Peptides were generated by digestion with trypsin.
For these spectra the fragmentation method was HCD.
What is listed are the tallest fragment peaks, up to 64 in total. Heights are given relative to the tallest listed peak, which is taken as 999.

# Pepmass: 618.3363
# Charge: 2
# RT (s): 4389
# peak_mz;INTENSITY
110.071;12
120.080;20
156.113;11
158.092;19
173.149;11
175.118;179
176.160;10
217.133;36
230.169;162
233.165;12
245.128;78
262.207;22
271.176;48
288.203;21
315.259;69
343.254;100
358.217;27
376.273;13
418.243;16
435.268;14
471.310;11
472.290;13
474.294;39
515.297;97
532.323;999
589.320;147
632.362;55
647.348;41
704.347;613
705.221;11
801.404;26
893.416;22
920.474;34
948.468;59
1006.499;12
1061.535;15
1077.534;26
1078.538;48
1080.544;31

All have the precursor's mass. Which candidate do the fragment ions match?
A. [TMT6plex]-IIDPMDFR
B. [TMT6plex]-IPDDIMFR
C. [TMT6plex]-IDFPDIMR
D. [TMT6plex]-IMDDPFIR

(D)
Ion matches (b and y): 4 for A, 4 for B, 4 for C and 12 for D.

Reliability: confident
Identified fragments:
* 175.118 = y1
* 288.203 = y2
* 435.268 = y3
* 532.323 = y4
* 647.348 = y5
* 893.416 = y7
* 343.254 = b1
* 474.294 = b2
* 589.320 = b3
* 704.347 = b4
* 801.404 = b5
* 948.468 = b6
* 158.092 = y1-NH3
* 271.176 = y2-NH3
* 418.243 = y3-NH3
* 515.297 = y4-NH3
* 315.259 = a1
* 920.474 = a6
* 217.133 = PF-CO internal
* 245.128 = PF internal
* 120.080 = immonium F
* 230.169 = cleaved tag